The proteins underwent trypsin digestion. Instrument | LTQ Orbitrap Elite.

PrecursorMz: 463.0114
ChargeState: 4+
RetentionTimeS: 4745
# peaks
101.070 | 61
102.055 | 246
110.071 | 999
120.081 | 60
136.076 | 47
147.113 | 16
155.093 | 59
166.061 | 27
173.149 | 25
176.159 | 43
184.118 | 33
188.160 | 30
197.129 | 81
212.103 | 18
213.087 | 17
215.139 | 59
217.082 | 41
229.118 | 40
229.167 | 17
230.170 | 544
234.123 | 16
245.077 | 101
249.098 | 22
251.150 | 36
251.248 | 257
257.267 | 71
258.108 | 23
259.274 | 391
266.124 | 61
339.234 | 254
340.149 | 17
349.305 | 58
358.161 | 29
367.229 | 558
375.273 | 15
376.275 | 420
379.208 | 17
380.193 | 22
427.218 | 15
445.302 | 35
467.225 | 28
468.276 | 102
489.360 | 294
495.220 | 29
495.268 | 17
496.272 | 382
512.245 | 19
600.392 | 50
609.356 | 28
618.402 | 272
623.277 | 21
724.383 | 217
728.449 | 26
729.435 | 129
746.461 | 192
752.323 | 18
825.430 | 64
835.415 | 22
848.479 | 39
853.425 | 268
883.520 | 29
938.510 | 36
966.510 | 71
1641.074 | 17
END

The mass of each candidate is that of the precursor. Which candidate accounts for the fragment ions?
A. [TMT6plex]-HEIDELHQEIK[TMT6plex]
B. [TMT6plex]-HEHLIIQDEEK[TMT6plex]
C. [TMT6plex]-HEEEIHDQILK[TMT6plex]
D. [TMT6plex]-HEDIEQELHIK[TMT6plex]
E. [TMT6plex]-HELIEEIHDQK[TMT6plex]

Best fit: A
b and y ions with a match: 13 for A, 4 for B, 5 for C, 8 for D and 5 for E.

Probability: 0.99
Ion assignments:
110.071 Imm-H
367.229 b1
230.170 tag ion
376.275 y1
496.272 b2
489.360 y2
618.402 y3
853.425 b5
339.234 a1
102.055 Imm-E
724.383 b4
746.461 y4
729.435 y4-NH3
468.276 a2
245.077 DE internal
966.510 b6
825.430 a5
101.070 Imm-Q
266.124 HQ internal
600.392 y3-H2O
217.082 DE-CO internal
229.118 ID internal
251.150 LH internal
938.510 a6
184.118 b1++
883.520 y5
495.220 DELH internal
358.161 EID internal
609.356 b3
728.449 y4-H2O
258.108 QE internal
835.415 b5-H2O
380.193 ELH internal
379.208 LHQ internal
340.149 EID-H2O internal
427.218 b5++